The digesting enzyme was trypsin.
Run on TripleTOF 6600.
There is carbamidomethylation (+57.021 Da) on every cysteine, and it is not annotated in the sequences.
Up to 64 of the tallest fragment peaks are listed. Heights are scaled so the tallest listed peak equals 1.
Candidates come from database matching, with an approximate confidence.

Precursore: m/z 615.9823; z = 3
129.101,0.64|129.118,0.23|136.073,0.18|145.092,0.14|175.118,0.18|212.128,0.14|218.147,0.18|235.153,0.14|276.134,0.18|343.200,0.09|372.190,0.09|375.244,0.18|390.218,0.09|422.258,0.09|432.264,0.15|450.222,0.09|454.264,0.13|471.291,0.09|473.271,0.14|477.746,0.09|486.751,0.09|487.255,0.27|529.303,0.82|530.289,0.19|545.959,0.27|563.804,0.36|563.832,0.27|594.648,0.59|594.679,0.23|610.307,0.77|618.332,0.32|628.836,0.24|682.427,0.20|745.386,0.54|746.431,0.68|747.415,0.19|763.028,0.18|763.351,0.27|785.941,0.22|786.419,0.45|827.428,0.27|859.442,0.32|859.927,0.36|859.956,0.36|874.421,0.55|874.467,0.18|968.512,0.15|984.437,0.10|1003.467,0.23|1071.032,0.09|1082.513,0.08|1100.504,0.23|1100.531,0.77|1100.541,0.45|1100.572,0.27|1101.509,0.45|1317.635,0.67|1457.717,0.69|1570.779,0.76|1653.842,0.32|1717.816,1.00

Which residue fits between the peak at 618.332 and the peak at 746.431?
Delta = 128.099; match: lysine (K) (residue mass 128.095).

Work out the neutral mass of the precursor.
The m/z less the proton mass (1.00728), all multiplied by 3, is 1844.925 Da.

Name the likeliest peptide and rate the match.
KM[+15.9949]LGATKPEESEPGSIR
Probability correct: 0.99

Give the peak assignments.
{"175.118": "y1", "276.134": "b2", "372.190": "b3-NH3", "432.264": "y4", "529.303": "y5", "594.648": "p-CH4SO+++", "610.307": "p-NH3+++", "618.332": "b6", "682.427": "b7-CH4SO", "745.386": "y7", "746.431": "b7", "874.421": "y8", "1003.467": "y9", "1082.513": "y10-H2O", "1100.531": "y10", "1317.635": "b12", "1457.717": "y14", "1570.779": "y15", "1653.842": "b16-H2O", "1717.816": "y16"}

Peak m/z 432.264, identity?
m/z 432.264 is due to y4, that is, the last 4 residues (GSIR), charge 1+.

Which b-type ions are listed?
b2, b6, b7 and b12.

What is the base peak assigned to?
Ion: y16. m/z: 1717.816. Corresponds to the last 16 residues (MLGATKPEESEPGSIR), charge 1+.

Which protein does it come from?
Nucleoside diphosphate kinase (T265_01682, A0A075A1Y7), residues 89 to 105.